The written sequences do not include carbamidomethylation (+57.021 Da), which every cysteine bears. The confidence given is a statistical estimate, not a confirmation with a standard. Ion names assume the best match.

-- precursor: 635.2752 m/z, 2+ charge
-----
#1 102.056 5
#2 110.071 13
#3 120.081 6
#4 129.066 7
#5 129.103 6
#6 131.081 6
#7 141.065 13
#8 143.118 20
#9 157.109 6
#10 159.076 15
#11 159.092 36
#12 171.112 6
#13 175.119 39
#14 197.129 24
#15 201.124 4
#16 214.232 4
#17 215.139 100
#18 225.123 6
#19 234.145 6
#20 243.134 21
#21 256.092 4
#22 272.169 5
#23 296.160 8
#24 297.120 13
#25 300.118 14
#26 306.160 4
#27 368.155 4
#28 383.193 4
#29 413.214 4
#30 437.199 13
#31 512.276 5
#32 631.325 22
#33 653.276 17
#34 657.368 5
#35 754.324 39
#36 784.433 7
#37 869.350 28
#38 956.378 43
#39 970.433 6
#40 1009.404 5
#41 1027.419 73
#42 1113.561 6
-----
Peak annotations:
175.119 → y1
306.160 → y2
437.199 → y3
653.276 → y5
754.324 → y6
869.350 → y7
956.378 → y8
1027.419 → y9
243.134 → b2
157.109 → y1-H2O
1009.404 → y9-H2O
225.123 → b2-H2O
296.160 → b3-H2O
383.193 → b4-H2O
102.056 → a1
215.139 → a2
131.081 → internal AS-CO
141.065 → internal AS-H2O
159.076 → internal AS
Suggested sequence: EIASDTSEMMR (almost certain)
PTMs: none | Calculated monoisotopic mass: 1268.5377 Da | Precursor mass error: -1.4 ppm | Share of listed intensity explained: 66% | Cleavages seen: 8 of 10 | Precursor neutral mass: 1268.536 Da | Order taken from the database: E1-I2, S7-E8

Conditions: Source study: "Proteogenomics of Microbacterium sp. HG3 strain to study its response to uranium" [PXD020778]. Species sampled: Microbacterium sp. Sample conditions: strain: HG3. The protease used was trypsin. Spectra from Q Exactive HF.